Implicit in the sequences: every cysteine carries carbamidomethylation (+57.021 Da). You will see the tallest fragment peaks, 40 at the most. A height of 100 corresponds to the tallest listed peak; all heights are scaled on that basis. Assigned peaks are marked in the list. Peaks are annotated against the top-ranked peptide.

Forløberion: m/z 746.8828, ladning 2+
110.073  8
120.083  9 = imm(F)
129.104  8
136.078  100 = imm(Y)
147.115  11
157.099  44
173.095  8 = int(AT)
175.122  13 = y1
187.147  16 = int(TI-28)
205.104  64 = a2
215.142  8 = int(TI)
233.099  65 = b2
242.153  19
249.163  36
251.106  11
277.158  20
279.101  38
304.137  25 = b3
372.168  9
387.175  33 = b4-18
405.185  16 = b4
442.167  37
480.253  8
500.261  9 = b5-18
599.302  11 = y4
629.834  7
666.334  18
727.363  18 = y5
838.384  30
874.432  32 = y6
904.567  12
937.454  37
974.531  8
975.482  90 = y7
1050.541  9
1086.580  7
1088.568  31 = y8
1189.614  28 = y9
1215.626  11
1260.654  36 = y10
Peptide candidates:
- TMATITFQNYFR, 90%
Molecular formula: C68H101N17O19S
Theoretical neutral mass: 1491.7180 Da
Matched intensity: 61%
Species: Brochothrix thermosphacta
Measured neutral mass: 1491.751 Da
Order not shown by the fragments: T1-M2, N9-F11

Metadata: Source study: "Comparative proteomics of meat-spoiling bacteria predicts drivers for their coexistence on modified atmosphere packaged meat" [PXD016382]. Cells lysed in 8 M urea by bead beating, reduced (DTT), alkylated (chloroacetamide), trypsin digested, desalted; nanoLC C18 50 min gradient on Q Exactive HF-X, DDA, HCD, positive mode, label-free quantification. Conditions of this sample: material: bacterial cells; medium: meat simulation medium; time: exponential growth phase. Proteins were cut into peptides with trypsin. How were the spectra acquired? On Q Exactive HF-X, using HCD.